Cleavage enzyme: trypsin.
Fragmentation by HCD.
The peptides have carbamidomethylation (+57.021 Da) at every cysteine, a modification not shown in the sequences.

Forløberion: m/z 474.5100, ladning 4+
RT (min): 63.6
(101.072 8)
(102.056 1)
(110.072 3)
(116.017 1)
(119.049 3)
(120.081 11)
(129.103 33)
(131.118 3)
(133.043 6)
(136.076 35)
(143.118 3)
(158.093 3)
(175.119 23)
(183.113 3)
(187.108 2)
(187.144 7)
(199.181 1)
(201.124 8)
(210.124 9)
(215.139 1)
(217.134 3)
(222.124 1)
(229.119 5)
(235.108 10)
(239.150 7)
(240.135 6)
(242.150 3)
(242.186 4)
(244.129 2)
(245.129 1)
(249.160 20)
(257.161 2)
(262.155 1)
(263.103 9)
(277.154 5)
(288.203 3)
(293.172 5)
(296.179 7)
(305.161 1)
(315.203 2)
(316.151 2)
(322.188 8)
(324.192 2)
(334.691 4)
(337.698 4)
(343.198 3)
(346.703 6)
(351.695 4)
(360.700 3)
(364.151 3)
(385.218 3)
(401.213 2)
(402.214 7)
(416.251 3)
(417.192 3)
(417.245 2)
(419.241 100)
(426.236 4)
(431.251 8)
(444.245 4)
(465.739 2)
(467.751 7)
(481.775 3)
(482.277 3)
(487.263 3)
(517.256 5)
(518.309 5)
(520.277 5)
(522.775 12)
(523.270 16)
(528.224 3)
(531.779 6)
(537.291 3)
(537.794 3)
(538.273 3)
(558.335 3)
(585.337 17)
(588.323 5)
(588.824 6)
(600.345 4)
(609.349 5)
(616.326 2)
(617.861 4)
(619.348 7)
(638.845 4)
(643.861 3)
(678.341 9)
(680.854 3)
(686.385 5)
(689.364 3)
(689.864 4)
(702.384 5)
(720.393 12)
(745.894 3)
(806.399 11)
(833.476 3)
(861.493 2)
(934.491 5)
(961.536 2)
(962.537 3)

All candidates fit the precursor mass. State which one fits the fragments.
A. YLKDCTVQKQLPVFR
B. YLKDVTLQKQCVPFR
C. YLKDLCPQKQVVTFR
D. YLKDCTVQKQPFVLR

B - YLKDVTLQKQCVPFR. The counts of b and y ions that match are 7 for A, 24 for B, 5 for C and 5 for D.

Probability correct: 0.99
Identified fragments:
| m/z | ion |
|---|---|
| 175.119 | y(1) +R |
| 322.188 | y(2) +F |
| 419.241 | y(3) +P |
| 210.124 | y(3)^2+ |
| 518.309 | y(4) +V |
| 678.341 | y(5) +C |
| 806.399 | y(6) +Q |
| 934.491 | y(7) +K |
| 467.751 | y(7)^2+ |
| 531.779 | y(8)^2+ +Q |
| 588.323 | y(9)^2+ +L |
| 638.845 | y(10)^2+ +T |
| 426.236 | y(10)^3+ |
| 745.894 | y(12)^2+ +DV |
| 277.154 | b(2) +YL |
| 520.277 | b(4) +KD |
| 619.348 | b(5) +V |
| 720.393 | b(6) +T |
| 360.700 | b(6)^2+ |
| 833.476 | b(7) +L |
| 417.245 | b(7)^2+ |
| 961.536 | b(8) +Q |
| 609.349 | b(10)^2+ +KQ |
| 689.364 | b(11)^2+ +C |
| 158.093 | y(1)-NH3 |
| 305.161 | y(2)-NH3 |
| 402.214 | y(3)-NH3 |
| 523.270 | y(8)-NH3^2+ |
| 702.384 | b(6)-H2O |
| 351.695 | b(6)-H2O^2+ |
| 600.345 | b(10)-H2O^2+ |
| 680.854 | b(11)-NH3^2+ |
| 249.160 | a(2) |
| 183.113 | internal VT-H2O |
| 187.144 | internal TL-CO |
| 201.124 | internal VT |
| 215.139 | internal TL |
| 217.134 | internal PF-CO |
| 242.150 | internal LQ |
| 242.186 | internal LK |
| 244.129 | internal KD |
| 245.129 | internal PF |
| 257.161 | internal QK |
| 316.151 | internal DVT |
| 343.198 | internal KDV |
| 385.218 | internal QKQ |
| 417.192 | internal KQC |
| 444.245 | internal KDVT |
| 101.072 | Q immonium |
| 120.081 | F immonium |
| 133.043 | C(cam) immonium |
| 136.076 | Y immonium |
| 588.824 | y(9)^2+ isotope |
| 689.864 | b(11)^2+ isotope |
| 962.537 | b(8) isotope |